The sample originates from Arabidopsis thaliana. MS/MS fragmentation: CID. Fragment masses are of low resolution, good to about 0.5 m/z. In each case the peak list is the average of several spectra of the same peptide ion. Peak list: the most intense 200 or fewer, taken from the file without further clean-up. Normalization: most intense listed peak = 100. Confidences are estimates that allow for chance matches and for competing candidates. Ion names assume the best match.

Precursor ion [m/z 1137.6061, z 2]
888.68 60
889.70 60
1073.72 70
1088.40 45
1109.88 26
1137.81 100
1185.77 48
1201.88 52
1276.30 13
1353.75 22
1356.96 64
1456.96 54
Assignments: 888.68 [y8], 1185.77 [y11], 1456.96 [y14]
Rank 1: SVYEPLQ(deam)TGLIAIDSMIPIGR
Match confidence: 0.60